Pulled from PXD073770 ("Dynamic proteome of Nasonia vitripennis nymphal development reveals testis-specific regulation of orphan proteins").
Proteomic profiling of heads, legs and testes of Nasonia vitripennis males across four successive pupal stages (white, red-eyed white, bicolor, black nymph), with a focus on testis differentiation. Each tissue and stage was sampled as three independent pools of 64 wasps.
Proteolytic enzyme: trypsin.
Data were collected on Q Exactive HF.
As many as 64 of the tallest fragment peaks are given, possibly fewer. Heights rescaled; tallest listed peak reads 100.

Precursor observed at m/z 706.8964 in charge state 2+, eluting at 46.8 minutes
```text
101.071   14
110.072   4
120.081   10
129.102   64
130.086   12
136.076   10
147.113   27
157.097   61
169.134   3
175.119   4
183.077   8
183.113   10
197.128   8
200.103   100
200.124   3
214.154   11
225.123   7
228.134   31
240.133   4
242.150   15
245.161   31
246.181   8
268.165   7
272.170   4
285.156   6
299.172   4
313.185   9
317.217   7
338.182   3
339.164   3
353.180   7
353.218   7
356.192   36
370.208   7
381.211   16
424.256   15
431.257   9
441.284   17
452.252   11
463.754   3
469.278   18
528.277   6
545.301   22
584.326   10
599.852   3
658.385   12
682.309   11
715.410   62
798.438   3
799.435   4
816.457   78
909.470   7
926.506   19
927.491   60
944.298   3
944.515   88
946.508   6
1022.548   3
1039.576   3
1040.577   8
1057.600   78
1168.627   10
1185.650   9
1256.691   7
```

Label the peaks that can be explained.
y1 +K 147.113 | y2 +V 246.181 | y3 +A 317.217 | y4 +N 431.257 | y5 +N 545.301 | y6 +L 658.385 | y7 +G 715.410 | y8 +T 816.457 | y9 +Q 944.515 | y10 +I 1057.600 | y11 +Q 1185.650 | y12 +A 1256.691 | b2 +GV 157.097 | b3 +A 228.134 | b4 +Q 356.192 | b5 +I 469.278 | y1-NH3 130.086 | y5-NH3 528.277 | y8-H2O 798.438 | y8-NH3 799.435 | y9-H2O 926.506 | y9-NH3 927.491 | y9-H2O++ 463.754 | y10-NH3 1040.577 | y11-NH3 1168.627 | y11-H2O++ 584.326 | b4-H2O 338.182 | b4-NH3 339.164 | b5-NH3 452.252 | a2 129.102 | a5 441.284 | int. AQ 200.103 | int. QI-CO 214.154 | int. QI 242.150 | int. GLN 285.156 | int. VAQ 299.172 | int. AQI 313.185 | int. QIQ 370.208 | immonium Q 101.071

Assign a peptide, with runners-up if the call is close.
GVAQIQTGLNNAVK
Estimated probability: 99%
Alternatives: none

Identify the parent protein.
Trifunctional enzyme subunit alpha, mitochondrial (A0A7M7GF85), residues 402 to 415.